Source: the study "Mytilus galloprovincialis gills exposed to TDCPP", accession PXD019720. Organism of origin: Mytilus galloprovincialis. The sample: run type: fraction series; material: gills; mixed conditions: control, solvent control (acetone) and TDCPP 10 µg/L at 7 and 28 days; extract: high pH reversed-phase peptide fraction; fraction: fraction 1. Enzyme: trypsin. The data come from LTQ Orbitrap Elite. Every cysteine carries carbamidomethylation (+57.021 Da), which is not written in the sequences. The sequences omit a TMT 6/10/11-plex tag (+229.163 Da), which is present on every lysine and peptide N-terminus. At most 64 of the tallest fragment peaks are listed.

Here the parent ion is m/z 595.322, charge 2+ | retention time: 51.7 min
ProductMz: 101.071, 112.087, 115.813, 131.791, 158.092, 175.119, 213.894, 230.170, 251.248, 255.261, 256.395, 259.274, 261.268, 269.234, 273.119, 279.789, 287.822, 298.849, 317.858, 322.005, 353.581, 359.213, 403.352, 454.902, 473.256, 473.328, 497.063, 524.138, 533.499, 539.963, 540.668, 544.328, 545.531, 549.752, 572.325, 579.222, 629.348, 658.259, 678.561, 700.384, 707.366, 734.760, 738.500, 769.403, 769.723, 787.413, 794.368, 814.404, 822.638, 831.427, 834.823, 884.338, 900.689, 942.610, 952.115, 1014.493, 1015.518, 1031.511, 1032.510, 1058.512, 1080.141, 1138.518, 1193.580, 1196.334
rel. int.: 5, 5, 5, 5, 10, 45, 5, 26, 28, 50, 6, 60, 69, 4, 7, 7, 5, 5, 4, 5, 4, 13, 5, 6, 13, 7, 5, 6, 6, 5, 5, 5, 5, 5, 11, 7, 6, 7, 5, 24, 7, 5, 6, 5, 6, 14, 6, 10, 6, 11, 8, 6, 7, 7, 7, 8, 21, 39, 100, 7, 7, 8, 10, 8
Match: ENVQSIDR
P(correct): 98%
Calculated mass: 1188.6302 Da; Intensity explained: 27%; Observed mass: 1188.629 Da; Order taken from the database: I6-D7
Fragment matches: 101.071 = Imm-Q, 112.087 = Imm-R-NH3, 158.092 = y1-NH3, 175.119 = y1, 230.170 = tag ion, 273.119 = y2-NH3, 359.213 = b1, 473.256 = b2, 544.328 = a3, 572.325 = b3, 700.384 = b4, 769.403 = b5-H2O, 787.413 = b5, 814.404 = y7-NH3, 831.427 = y7, 1015.518 = b7